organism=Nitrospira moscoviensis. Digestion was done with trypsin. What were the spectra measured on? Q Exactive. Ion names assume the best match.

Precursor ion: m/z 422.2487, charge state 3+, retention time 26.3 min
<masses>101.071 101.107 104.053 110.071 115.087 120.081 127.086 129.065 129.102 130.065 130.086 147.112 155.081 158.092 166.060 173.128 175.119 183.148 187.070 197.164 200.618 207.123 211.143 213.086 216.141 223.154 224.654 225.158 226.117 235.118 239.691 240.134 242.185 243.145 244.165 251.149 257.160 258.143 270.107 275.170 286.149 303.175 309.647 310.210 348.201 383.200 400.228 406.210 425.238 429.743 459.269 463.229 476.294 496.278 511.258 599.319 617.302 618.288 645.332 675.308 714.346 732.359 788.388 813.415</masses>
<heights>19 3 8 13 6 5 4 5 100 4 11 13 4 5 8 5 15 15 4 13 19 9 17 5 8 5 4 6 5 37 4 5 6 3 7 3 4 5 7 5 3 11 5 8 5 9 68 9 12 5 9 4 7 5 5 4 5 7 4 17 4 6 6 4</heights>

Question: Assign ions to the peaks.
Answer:
175.119 y1
303.175 y3
400.228 y4
200.618 y4++
599.319 y6
714.346 y7
813.415 y8
242.185 b2
158.092 y1-NH3
286.149 y3-NH3
383.200 y4-NH3
511.258 y5-NH3
225.158 b2-NH3
226.117 internal-PGA
310.210 internal-PLV
425.238 internal-PLVD
101.071 Q immonium
101.107 K immonium

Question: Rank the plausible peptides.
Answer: LKPLVDAQPGAR
Assignment confidence: 99%
Likely co-fragmented peptide: KIPHIGPDMQK (3+), giving y1 147.112, y2 275.170, y3 406.210, b4 476.294, y5 618.288, y6 675.308, y7 788.388